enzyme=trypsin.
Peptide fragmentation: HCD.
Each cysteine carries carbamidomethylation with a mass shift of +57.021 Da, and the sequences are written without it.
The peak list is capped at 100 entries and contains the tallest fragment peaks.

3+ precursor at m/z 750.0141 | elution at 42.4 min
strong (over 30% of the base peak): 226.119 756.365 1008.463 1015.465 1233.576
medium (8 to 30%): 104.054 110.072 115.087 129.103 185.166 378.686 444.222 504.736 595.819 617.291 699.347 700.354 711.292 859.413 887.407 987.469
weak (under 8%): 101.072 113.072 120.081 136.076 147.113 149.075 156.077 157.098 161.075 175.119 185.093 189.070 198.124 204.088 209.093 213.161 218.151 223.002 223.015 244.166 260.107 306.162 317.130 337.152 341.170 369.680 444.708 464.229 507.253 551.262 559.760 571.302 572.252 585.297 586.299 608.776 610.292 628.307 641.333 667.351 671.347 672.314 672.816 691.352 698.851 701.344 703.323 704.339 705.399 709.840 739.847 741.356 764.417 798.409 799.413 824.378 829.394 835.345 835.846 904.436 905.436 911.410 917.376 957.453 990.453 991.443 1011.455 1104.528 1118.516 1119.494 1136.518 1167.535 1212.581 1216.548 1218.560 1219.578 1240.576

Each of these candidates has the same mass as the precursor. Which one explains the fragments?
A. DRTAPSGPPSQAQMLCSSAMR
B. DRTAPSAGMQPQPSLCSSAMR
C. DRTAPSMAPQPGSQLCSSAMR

Candidate B, DRTAPSAGMQPQPSLCSSAMR. b and y ions matched in the spectrum: 8 for A, 20 for B and 9 for C.

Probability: 99%
Identified fragments: 1008.46 = y9, 1015.47 = b10, 756.37 = b8, 1233.58 = y11, 226.12 = int. QP, 887.41 = b9, 504.74 = y9++, 987.47 = a10, 104.05 = imm(M), 699.35 = b7, 378.69 = b8++, 711.29 = y6, 859.41 = a9, 617.29 = y11++, 444.22 = b4, 175.12 = y1, 911.41 = y8, 101.07 = imm(Q), 198.12 = int. QP-CO, 1240.58 = b12, 824.38 = y7, 628.31 = b6, 551.26 = y5, 260.11 = int. MQ, 990.45 = y9-H2O, 991.44 = y9-NH3, 185.09 = int. PS, 1119.49 = y10-NH3, 559.76 = y10-H2O++, 608.78 = y11-NH3++, 1136.52 = y10, 157.10 = int. PS-CO, 341.17 = b7-H2O++, 464.23 = y4, 189.07 = int. GM, 671.35 = a7, 572.25 = int. PSAGMQ, 1216.55 = y11-NH3, 1212.58 = a12, 672.31 = y12-H2O++, 306.16 = y2, 610.29 = b6-H2O, 317.13 = int. GMQ, 161.08 = int. GM-CO, 369.68 = b8-H2O++, 1118.52 = y10-H2O